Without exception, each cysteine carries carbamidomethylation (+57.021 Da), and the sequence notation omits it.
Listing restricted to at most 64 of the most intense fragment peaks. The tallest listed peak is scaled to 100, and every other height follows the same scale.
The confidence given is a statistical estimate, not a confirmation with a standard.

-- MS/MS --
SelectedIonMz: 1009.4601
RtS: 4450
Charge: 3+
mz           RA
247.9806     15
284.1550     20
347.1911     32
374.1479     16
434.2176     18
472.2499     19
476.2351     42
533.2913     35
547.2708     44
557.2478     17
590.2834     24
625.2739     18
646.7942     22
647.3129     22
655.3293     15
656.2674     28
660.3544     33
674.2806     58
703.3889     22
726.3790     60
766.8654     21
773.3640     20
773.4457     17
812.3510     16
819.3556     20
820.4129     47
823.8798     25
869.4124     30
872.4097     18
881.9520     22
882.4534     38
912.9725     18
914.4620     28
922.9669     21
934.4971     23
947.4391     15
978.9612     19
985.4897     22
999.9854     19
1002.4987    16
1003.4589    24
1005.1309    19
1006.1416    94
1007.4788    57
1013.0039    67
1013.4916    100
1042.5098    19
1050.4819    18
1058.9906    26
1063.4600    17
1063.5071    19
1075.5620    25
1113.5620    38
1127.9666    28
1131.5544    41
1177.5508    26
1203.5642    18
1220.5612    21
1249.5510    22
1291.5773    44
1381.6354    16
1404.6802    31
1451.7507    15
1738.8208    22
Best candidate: CSPDTLSFNNLMNQLCDNELLAEAEK (90%)
Modified residues: only the fixed ones; Calculated monoisotopic mass: 3025.3467 Da; Mass error: +3.9 ppm; Explained intensity: 27%; Bonds covered: 12 of 25; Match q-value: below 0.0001; Precursor neutral mass: 3025.358 Da; Order not fixed by the main ion series: C1-L6, S7-L11, D17-E19, A24-K26
Assigned peaks:
347.1911	y3
374.1479	internal MNQ
476.2351	y4
547.2708	y5
656.2674	b6-H2O
660.3544	y6
674.2806	b6
766.8654	y13++
773.4457	y7
823.8798	y14++
1003.4589	precursor-H2O+++
1131.5544	y10
1249.5510	b11
1291.5773	y11
1381.6354	y24-NH3++
1404.6802	y12

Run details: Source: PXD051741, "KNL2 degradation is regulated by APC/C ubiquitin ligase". Origin (species): Arabidopsis thaliana. Sample details: extract: IgG bead affinity purification, in-gel tryptic digest. For digestion, trypsin was used. Instrument used: maXis.